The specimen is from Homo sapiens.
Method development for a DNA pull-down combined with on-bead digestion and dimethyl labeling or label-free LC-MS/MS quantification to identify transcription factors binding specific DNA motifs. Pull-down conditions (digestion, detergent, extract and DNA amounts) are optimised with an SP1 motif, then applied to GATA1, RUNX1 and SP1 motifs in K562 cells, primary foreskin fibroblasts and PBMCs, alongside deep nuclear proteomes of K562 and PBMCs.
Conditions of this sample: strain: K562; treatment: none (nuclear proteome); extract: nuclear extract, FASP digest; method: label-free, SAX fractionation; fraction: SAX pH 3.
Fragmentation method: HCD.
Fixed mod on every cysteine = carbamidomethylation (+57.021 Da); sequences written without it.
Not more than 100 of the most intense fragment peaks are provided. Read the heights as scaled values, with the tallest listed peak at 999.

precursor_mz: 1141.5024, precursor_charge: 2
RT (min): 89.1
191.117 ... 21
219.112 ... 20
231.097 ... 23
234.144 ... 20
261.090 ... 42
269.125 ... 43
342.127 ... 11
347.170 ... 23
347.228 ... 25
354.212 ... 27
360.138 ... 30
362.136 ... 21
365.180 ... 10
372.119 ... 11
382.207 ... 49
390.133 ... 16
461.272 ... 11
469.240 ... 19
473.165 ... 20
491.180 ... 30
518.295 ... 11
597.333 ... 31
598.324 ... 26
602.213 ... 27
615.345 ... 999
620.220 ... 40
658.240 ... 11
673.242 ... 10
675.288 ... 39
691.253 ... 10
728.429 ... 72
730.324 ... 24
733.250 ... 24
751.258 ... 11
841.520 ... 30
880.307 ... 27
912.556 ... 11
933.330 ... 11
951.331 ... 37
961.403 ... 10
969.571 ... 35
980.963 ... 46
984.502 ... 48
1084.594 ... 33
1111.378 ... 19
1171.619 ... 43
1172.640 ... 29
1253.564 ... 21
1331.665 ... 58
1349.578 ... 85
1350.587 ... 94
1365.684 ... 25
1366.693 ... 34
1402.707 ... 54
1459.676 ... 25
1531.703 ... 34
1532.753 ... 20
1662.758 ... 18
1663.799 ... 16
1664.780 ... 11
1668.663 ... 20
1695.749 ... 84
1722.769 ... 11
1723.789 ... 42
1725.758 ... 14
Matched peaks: 231.097: int. ET, 234.144: y2, 261.090: b2, 269.125: int. PGN, 342.127: int. ETE-H2O, 347.228: y3, 360.138: int. ETE, 362.136: b3, 372.119: int. EEM-H2O, 382.207: int. IPGN, 390.133: int. EEM, 461.272: y4, 469.240: int. PGNLS, 473.165: b4-H2O, 491.180: b4, 518.295: y5, 597.333: y6-H2O, 598.324: y6-NH3, 602.213: b5-H2O, 615.345: y6, 620.220: b5, 728.429: y7, 733.250: b6-H2O, 751.258: b6, 841.520: y8, 880.307: b7, 912.556: y9, 933.330: b8-H2O, 951.331: b8, 969.571: y10, 1084.594: y11, 1111.378: b9, 1171.619: y12, 1331.665: y13, 1402.707: y14, 1662.758: y16
Suggested sequence: METEEMEACSN(deam)GALIPGNLSK (confidence 99%)
Theoretical neutral mass: 2280.9912 Da; From protein: Kinesin-like protein KIF2C (KIF2C, Q99661); Location: 602-622; Taxon: Homo sapiens; Observed mass: 2280.990 Da